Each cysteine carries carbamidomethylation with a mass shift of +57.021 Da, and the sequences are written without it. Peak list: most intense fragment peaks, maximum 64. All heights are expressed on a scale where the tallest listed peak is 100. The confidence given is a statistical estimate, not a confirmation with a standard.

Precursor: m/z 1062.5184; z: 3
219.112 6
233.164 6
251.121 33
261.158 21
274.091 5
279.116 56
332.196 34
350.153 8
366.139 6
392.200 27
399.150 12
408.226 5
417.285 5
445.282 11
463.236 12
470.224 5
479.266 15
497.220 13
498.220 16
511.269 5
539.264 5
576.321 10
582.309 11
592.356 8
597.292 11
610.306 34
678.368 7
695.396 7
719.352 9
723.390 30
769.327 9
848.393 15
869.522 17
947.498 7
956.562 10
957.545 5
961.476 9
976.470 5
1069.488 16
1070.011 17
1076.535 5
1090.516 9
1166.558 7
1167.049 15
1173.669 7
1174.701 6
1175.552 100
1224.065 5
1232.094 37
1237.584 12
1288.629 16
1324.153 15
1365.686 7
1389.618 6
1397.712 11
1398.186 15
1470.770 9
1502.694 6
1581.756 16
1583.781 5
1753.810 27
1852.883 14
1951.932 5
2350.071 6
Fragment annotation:
261.158: y2
332.196: y3
445.282: y4
719.352: y6
848.393: y7
961.476: y8
1090.516: y9
1237.584: y10
1365.686: y11
1581.756: y13
1753.810: y15
1852.883: y16
1951.932: y17
976.470: y17²⁺
1069.488: y19²⁺
2350.071: y21
1175.552: y21²⁺
1232.094: y22²⁺
1288.629: y23²⁺
1324.153: y24²⁺
279.116: b2
392.200: b3
539.264: b4
610.306: b5
723.390: b6
1166.558: y21-H2O²⁺
1167.049: y21-NH3²⁺
251.121: a2
582.309: a5
695.396: a6
219.112: int. FA
399.150: int. PDGE
408.226: int. FIF
479.266: int. FIFA
498.220: int. PDGEV
597.292: int. PDGEVV
Likeliest peptide: MFIFAILPDGEVVGDSEKFEIENCLANK
Confidence in the match: very high
Molecular formula: C143H221N33O45S2; Theoretical neutral mass: 3184.5461 Da; Error: -4.0 ppm; Backbone bonds with an ion: 20 of 27; Protein: Pregnancy zone protein (PZP, P20742); Residues: 536-563; Organism: Homo sapiens; Observed mass: 3184.533 Da; Stretches of unproven order: M1-F2, P8-D9, G10-E11, G14-D15, S16-E17, N23-C24, N27-K28

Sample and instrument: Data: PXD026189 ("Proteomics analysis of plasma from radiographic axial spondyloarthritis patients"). Sample species: Homo sapiens. Plasma proteomics of biologic-naive axial spondyloarthritis patients before and during treatment with the TNF inhibitor adalimumab, sampled at baseline, day 3-5, week 2 and week 14. Patients were classified as responders or non-responders by ASAS20 at week 14 to find markers of treatment effect and response. Sample conditions: material: depleted plasma; time: baseline; treatment: none (pre-treatment); clinical group: axial spondyloarthritis, responder. Enzymatic digestion was performed using trypsin. The spectra were recorded on Q Exactive HF.